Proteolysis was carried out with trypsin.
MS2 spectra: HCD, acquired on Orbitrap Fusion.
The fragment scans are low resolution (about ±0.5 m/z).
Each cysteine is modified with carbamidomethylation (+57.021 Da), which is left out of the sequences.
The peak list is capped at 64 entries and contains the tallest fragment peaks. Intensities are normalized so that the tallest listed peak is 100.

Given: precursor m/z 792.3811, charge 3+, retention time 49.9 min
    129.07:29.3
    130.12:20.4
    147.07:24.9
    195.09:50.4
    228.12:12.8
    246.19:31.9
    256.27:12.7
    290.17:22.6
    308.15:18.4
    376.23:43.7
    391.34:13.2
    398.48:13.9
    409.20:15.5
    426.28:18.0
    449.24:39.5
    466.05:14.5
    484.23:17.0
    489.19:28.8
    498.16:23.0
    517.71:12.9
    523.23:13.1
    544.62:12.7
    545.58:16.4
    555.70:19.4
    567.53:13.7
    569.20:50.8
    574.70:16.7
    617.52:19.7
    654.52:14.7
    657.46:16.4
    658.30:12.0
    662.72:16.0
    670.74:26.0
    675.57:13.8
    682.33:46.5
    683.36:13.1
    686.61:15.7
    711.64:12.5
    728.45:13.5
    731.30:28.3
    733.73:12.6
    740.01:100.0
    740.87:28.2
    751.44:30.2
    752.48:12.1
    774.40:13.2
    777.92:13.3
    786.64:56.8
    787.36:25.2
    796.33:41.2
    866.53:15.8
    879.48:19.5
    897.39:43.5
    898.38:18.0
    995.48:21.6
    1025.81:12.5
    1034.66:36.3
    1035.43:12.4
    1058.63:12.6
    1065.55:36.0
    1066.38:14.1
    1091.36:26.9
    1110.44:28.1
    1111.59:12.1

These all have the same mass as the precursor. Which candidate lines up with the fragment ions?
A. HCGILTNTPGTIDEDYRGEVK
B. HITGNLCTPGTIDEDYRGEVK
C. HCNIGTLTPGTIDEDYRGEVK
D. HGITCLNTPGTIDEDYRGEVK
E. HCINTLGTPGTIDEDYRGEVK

The answer is D, HGITCLNTPGTIDEDYRGEVK.

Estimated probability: 99%
Assignments:
147.07  y1 +K
246.19  y2 +V
751.44  y6
376.23  y6++
866.53  y7 +D
995.48  y8 +E
1110.44  y9 +D
555.70  y9++
662.72  y11++ +TI
740.01  y13++ +PG
1034.66  y18++
195.09  b2 +HG
308.15  b3 +I
409.20  b4 +T
569.20  b5 +C
682.33  b6 +L
796.33  b7 +N
897.39  b8 +T
449.24  b8++
1065.55  b19++
129.07  y1-H2O
228.12  y2-H2O
290.17  b3-H2O
879.48  b8-H2O
786.64  precursor-H2O+++
683.36  b6 M+1
752.48  y6 M+1
898.38  b8 M+1
1111.59  y9 M+1